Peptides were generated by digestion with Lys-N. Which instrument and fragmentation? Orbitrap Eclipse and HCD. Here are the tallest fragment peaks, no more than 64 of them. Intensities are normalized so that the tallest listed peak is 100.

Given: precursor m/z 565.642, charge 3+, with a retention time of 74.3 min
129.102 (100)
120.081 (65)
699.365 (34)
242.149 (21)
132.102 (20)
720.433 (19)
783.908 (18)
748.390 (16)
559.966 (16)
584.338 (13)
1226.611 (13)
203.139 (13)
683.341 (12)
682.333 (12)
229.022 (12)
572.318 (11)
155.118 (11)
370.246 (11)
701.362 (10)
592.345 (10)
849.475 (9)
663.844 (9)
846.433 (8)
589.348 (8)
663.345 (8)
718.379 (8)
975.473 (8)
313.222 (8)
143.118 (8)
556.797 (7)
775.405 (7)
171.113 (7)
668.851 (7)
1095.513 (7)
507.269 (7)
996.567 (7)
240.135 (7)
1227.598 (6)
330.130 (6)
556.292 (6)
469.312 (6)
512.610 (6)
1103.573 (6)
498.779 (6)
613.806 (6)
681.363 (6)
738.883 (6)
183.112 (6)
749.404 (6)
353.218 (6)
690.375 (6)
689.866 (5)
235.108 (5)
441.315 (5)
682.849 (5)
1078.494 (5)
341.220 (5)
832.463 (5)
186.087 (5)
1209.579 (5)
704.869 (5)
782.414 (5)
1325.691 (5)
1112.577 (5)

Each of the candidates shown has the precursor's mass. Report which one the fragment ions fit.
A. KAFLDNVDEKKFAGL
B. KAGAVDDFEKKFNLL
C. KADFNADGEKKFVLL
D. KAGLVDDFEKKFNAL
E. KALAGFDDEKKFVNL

KAGLVDDFEKKFNAL, labeled D. b and y ions matched in the spectrum: 5 for A, 5 for B, 4 for C, 23 for D and 5 for E.

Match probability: 99%
Labelled peaks:
b3-H2O++	120.081
y1	132.102
int. GL-CO	143.118
int. GL	171.113
b2-NH3	183.112
int. NA	186.087
y2	203.139
b3-NH3	240.135
int. AGL	242.149
int. VDD	330.130
int. AGLV	341.220
b4-NH3	353.218
b4	370.246
a5	441.315
b5	469.312
y8++	498.779
y9++	556.292
y9++ 13C	556.797
precursor-NH3+++	559.966
b6	584.338
y5	592.345
y10++	613.806
y11++	663.345
y11++ 13C	663.844
b7-H2O	681.363
b7-NH3	682.333
b12++	689.866
b7	699.365
y6	720.433
y13++	748.390
y14-NH3++	775.405
b14++	782.414
y14++	783.908
y7-NH3	832.463
b8	846.433
y7	849.475
b9	975.473
y8	996.567
b10	1103.573
y10-NH3	1209.579
y10	1226.611
y11	1325.691